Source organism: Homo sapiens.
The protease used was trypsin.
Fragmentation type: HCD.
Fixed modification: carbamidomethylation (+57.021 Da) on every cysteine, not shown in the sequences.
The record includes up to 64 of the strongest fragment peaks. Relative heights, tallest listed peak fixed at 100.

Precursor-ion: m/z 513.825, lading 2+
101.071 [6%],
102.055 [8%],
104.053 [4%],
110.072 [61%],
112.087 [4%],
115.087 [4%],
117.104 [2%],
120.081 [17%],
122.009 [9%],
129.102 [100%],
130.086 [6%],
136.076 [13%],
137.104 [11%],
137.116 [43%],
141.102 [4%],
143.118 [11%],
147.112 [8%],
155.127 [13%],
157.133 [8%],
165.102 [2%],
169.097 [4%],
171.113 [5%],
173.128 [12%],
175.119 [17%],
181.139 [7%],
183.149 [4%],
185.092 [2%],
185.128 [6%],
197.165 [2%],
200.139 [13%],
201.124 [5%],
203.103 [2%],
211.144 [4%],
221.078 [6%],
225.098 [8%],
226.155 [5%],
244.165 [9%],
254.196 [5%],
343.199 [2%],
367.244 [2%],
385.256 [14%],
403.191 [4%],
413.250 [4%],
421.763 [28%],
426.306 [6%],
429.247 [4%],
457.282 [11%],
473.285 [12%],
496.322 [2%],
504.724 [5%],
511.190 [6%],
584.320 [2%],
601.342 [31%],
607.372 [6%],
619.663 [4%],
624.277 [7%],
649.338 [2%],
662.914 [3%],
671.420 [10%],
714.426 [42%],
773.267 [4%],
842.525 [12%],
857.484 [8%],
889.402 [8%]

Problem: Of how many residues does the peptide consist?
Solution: 9 residues long.

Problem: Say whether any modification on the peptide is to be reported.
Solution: No reportable modification.

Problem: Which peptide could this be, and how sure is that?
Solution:
* LAKLQAQVR (99%)

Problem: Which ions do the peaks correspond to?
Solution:
101.07,immonium Q
112.09,immonium R-17
157.13,a2
175.12,y1
185.13,b2
413.25,y7-17^2+
421.76,y7^2+
426.31,b4
457.28,y8^2+
473.29,y4
584.32,y5-17
601.34,y5
714.43,y6
842.53,y7

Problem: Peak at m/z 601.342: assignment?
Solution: The peak at m/z 601.342 is assigned to y5, which represents the last 5 residues (QAQVR), charge 1+.